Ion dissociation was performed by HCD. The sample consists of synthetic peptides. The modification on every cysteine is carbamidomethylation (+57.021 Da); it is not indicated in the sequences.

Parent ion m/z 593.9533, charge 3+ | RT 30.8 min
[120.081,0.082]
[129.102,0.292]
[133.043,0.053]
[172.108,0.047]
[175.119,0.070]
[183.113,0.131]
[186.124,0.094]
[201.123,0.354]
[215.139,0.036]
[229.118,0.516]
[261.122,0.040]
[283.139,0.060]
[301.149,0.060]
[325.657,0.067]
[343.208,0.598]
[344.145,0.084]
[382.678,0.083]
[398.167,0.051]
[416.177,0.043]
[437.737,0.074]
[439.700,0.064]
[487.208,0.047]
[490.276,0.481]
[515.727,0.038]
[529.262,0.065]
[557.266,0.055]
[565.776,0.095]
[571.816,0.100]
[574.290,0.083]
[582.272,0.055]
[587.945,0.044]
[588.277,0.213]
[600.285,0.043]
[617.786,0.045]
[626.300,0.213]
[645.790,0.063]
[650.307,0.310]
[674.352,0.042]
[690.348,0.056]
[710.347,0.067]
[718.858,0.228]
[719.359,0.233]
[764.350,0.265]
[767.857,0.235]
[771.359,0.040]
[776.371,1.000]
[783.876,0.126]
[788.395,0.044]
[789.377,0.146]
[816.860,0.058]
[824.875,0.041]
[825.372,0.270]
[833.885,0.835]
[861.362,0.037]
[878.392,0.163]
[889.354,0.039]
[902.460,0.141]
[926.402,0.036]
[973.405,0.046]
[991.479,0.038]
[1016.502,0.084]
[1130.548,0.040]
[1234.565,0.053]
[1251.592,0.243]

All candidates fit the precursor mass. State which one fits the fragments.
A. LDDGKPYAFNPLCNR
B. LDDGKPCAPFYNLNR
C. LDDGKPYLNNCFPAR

C
The b and y ions that match come to 12 for A, 10 for B and 27 for C.

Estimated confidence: very high
Ion assignments: 120.081 is imm F; 133.043 is imm C(cam); 172.108 is y3++; 175.119 is y1; 186.124 is internal GK; 201.123 is a2; 229.118 is b2; 261.122 is internal PY; 301.149 is internal DGK; 325.657 is y5++; 343.208 is y3; 344.145 is b3; 382.678 is y6++; 416.177 is internal DDGK; 439.700 is y7++; 490.276 is y4; 529.262 is b5; 557.266 is b10-NH3++; 565.776 is b10++; 587.945 is precursor-H2O+++; 588.277 is precursor-NH3+++; 617.786 is y10-NH3++; 626.300 is y10++; 645.790 is b11++; 650.307 is y5; 690.348 is y11++; 710.347 is y12-NH3++; 718.858 is y12++; 719.359 is y12++ isotope; 764.350 is y6; 767.857 is b13++; 771.359 is b7-H2O; 776.371 is y13++; 789.377 is b7; 824.875 is y14-H2O++; 825.372 is y14-NH3++; 833.885 is y14++; 861.362 is y7-NH3; 878.392 is y7; 902.460 is b8; 991.479 is y8; 1016.502 is b9; 1130.548 is b10; 1234.565 is y10-NH3; 1251.592 is y10